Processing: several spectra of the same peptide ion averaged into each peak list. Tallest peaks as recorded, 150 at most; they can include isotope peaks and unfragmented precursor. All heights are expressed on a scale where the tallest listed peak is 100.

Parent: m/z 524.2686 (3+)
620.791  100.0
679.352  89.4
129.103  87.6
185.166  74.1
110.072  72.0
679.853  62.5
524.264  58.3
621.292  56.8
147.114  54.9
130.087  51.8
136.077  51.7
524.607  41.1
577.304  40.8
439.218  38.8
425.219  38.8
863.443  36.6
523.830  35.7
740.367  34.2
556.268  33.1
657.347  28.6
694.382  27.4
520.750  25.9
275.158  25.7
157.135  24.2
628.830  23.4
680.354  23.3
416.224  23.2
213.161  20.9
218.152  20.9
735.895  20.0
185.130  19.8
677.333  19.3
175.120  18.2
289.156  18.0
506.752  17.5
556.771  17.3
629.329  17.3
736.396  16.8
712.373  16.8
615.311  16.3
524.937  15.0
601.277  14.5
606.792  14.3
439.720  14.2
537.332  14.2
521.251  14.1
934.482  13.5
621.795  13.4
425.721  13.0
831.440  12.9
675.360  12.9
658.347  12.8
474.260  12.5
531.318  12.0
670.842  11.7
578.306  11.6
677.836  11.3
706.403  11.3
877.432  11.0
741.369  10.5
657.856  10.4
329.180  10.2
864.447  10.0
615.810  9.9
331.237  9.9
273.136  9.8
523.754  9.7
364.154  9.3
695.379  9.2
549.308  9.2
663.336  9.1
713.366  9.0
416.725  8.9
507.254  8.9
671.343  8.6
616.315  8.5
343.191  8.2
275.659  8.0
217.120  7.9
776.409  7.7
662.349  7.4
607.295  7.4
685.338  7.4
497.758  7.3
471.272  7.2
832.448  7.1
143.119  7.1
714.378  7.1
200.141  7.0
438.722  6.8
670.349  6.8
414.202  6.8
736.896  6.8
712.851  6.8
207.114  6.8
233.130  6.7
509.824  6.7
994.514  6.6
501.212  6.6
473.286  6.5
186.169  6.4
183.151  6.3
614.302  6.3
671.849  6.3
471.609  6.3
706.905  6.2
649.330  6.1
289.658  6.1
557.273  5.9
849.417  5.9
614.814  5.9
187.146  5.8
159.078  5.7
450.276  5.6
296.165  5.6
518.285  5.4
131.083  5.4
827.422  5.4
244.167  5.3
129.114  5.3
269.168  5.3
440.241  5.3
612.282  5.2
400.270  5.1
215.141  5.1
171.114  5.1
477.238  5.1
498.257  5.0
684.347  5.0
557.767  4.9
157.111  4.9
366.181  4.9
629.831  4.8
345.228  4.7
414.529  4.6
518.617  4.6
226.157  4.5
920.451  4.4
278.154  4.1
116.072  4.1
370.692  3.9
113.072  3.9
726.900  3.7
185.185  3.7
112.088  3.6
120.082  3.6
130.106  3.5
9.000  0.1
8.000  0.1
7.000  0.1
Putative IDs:
- RWPHYHYAELAK (99%)
Chemical formula: C75H103N21O17
Monoisotopic mass: 1569.7841 Da
Matched intensity: 48%
Source protein: Lipopolysaccharide heptosyltransferase 2 (waaF, P37692)
Protein positions: 196-207
Organism: Escherichia coli
What each peak is:
- b9^2+, 620.791
- y1-H2O, 129.103
- Imm-H, 110.072
- b9^2+ iso1, 621.292
- y1, 147.114
- y1-NH3, 130.087
- Imm-Y, 136.077
- b4, 577.304
- b6^2+, 439.218
- b5, 740.367
- b8^2+, 556.268
- y6, 694.382
- b7^2+, 520.750
- internal LA-CO, 157.135
- y7^2+, 416.224
- y2, 218.152
- internal LA, 185.130
- b10^2+, 677.333
- b4^2+, 289.156
- b8^2+ iso1, 556.771
- a5, 712.373
- b6^2+ iso1, 439.720
- b7^2+ iso1, 521.251
- b9^2+ iso2, 621.795
- y7, 831.440
- y5, 531.318
- b4 iso1, 578.306
- b10^2+ iso1, 677.836
- b6, 877.432
- b5 iso1, 741.369
- y3, 331.237
- internal YAE, 364.154
- y6 iso1, 695.379
- a4, 549.308
- a5 iso1, 713.366
- y7^2+ iso1, 416.725
- b2, 343.191
- y8^2+, 497.758
- y7 iso1, 832.448
- a5 iso2, 714.378
- y2-H2O, 200.141
- b11^2+, 712.851
- y8, 994.514
- internal HYAE, 501.212
- b4^2+ iso1, 289.658
- b8^2+ iso2, 557.273
- y10^2+, 614.814
- a1, 129.114
- b3, 440.241
- b9-NH3^2+, 612.282
- internal YAEL, 477.238
- y8^2+ iso1, 498.257
- b8^2+ iso3, 557.767
- Imm-R-NH3, 112.088
- y1-H2O iso1, 130.106

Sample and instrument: Sample from Escherichia coli. Note that fragmentation was by HCD.